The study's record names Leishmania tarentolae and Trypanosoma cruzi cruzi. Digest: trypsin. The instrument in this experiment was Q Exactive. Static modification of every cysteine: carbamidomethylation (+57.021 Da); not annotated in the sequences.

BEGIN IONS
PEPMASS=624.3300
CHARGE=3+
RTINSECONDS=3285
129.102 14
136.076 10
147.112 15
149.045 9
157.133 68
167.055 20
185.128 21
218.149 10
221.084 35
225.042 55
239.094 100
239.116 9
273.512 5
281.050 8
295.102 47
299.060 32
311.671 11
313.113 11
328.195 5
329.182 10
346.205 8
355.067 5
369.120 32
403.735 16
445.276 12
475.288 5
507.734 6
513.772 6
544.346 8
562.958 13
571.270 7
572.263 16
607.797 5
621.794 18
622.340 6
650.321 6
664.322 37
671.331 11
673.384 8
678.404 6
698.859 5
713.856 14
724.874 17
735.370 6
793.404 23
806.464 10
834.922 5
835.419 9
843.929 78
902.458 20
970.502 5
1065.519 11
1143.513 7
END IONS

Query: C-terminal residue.
That is lysine (K).

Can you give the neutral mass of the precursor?
1869.968 Da = 3 × (m/z − 1.00728).

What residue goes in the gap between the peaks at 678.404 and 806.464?
The interval measures 128.060 and matches glutamine (Q), residue mass 128.059.

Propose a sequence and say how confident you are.
AITHRVQYGGDEVVQAK (99%)

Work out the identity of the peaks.
147.112 y1; 218.149 y2; 346.205 y3; 445.276 y4; 544.346 y5; 673.384 y6; 902.458 y9; 1065.519 y10; 724.874 y13^2; 793.404 y14^2; 843.929 y15^2; 562.958 y15^3; 185.128 b2; 678.404 b6; 806.464 b7; 403.735 b7^2; 513.772 b9^2; 664.322 b12^2; 713.856 b13^2; 129.102 y1-H2O; 329.182 y3-NH3; 328.195 y6-H2O^2; 834.922 y15-H2O^2; 835.419 y15-NH3^2; 157.133 a2; 136.076 imm Y